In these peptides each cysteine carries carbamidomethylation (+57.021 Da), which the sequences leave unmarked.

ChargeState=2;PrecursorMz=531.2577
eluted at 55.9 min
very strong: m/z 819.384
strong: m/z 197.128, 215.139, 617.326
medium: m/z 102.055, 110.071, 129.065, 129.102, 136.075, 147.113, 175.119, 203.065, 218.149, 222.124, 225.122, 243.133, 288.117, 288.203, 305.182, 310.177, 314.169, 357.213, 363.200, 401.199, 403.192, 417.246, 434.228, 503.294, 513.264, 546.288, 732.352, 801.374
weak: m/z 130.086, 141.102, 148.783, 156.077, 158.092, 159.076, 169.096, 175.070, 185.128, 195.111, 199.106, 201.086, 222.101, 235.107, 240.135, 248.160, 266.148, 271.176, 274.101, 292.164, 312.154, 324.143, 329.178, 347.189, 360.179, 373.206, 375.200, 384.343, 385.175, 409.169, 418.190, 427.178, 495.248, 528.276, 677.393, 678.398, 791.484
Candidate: EISDAQ[Deamidated]EIR (confidence 99%)
Modified residues: deamidation on Q6
Mass error: -2.7 ppm
Share of listed intensity explained: 55%
Species: Saccharomyces cerevisiae
Measured neutral mass: 1060.501 Da
Ions assigned:
y1: 175.119
y2: 288.203
y3: 417.246
y4: 546.288
y5: 617.326
y6: 732.352
y7: 819.384
b2: 243.133
y1-17: 158.092
y2-17: 271.176
y4-18: 528.276
y7-18: 801.374
b2-18: 225.122
b3-18: 312.154
b4-18: 427.178
a1: 102.055
a2: 215.139
int. SD-28: 175.070
int. AQ[Deamidated]: 201.086
int. SD: 203.065
int. SDA: 274.101

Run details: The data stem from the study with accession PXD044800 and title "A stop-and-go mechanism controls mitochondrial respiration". Sample organism: Saccharomyces cerevisiae. Conditions of this sample: material: mitochondria. Proteins were proteolysed with trypsin. The spectra were recorded on Orbitrap Exploris 480.